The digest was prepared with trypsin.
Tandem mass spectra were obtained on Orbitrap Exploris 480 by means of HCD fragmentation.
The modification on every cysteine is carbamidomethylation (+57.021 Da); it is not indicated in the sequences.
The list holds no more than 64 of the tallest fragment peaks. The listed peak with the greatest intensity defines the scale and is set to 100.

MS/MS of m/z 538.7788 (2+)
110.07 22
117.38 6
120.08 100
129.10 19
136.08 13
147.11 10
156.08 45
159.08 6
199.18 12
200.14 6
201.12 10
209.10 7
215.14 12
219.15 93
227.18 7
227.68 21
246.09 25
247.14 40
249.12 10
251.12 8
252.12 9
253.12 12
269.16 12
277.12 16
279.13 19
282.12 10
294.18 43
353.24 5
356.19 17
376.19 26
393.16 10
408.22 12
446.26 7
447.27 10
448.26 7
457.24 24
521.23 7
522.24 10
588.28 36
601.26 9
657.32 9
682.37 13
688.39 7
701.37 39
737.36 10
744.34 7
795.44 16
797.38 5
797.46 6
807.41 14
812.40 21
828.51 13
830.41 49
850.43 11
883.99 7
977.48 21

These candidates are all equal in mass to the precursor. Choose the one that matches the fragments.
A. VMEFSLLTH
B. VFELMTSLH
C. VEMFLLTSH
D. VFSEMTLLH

B: VFELMTSLH. How many b and y ions match? 2 for A, 10 for B, 3 for C and 5 for D.

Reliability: 90%
Interpreted peaks:
- 110.07: immonium H
- 120.08: immonium F
- 156.08: y1
- 201.12: int SL
- 219.15: a2
- 247.14: b2
- 249.12: int FE-CO
- 269.16: y2
- 277.12: int FE
- 356.19: y3
- 376.19: b3
- 457.24: y4
- 588.28: y5
- 701.37: y6
- 812.40: y7-H2O
- 830.41: y7
- 977.48: y8